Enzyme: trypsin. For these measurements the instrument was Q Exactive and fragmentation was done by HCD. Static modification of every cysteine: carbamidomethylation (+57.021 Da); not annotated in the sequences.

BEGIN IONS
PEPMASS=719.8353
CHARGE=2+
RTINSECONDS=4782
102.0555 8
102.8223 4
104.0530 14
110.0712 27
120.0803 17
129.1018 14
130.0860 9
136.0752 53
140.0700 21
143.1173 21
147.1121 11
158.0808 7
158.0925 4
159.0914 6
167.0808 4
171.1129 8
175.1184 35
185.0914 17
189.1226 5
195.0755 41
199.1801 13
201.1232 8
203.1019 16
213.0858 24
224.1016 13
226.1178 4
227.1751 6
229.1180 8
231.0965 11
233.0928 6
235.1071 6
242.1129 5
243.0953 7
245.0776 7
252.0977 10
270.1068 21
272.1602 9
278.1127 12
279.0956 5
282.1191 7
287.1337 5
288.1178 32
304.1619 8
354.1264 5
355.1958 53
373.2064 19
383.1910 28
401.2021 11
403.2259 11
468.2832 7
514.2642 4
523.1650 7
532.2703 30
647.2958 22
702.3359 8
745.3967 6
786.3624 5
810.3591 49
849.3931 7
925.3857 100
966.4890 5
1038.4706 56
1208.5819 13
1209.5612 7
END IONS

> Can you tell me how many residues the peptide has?
It contains 12 residues.

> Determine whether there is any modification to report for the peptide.
No, there is none to report.

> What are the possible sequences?
ETGIIDYDEVER, firm, 99%

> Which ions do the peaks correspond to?
175.1184 y(1); 304.1619 y(2); 403.2259 y(3); 532.2703 y(4); 647.2958 y(5); 810.3591 y(6); 925.3857 y(7); 1038.4706 y(8); 1208.5819 y(10); 231.0965 b(2); 288.1178 b(3); 401.2021 b(4); 158.0925 y(1)-NH3; 287.1337 y(2)-NH3; 514.2642 y(4)-H2O; 213.0858 b(2)-H2O; 270.1068 b(3)-H2O; 383.1910 b(4)-H2O; 102.0555 a(1); 203.1019 a(2); 373.2064 a(4); 143.1173 GI-CO internal; 171.1129 GI internal; 199.1801 II-CO internal; 201.1232 ID-CO internal; 227.1751 II internal; 229.1180 ID internal; 245.0776 DE internal; 272.1602 TGI internal; 279.0956 DY internal; 523.1650 DYDE internal; 136.0752 Imm-Y

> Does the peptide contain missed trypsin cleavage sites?
No, none.

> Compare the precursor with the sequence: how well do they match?
Error in ppm: -4.4 (calculated m/z 719.8385).

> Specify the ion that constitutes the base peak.
Peak m/z 925.3857 -> y(7): the last 7 residues (DYDEVER), charge 1+.